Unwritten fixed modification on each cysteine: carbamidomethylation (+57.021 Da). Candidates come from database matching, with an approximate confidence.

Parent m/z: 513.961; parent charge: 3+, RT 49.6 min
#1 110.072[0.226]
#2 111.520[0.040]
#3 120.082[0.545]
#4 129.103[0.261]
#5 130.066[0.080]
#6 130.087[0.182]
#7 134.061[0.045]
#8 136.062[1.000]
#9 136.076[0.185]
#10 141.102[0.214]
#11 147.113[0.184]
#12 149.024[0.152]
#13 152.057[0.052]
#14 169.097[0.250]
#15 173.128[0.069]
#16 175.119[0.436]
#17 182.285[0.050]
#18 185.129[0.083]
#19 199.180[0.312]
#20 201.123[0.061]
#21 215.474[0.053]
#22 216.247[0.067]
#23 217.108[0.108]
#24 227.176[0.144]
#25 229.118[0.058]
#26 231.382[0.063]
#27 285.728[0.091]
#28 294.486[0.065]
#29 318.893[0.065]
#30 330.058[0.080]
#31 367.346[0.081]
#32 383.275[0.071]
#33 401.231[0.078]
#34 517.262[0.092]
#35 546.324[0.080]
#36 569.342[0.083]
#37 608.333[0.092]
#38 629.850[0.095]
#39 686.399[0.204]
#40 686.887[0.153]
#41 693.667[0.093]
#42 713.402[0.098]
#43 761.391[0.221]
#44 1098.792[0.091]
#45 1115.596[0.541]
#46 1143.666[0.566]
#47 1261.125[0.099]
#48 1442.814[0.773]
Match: PALDLIRPSVTAMR - 0.90
Molecular formula: C67H118N20O19S
Share of listed intensity explained: 31%
Backbone bonds with an ion: 6 of 13
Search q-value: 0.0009
Annotation:
- 175.119: y1
- 761.391: y7
- 1143.666: y10
- 629.850: y11 2+
- 1442.814: y13
- 169.097: b2
- 713.402: y13-NH3 2+
- 141.102: a2
- 383.275: internal LIR

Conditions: Digestion was done with trypsin.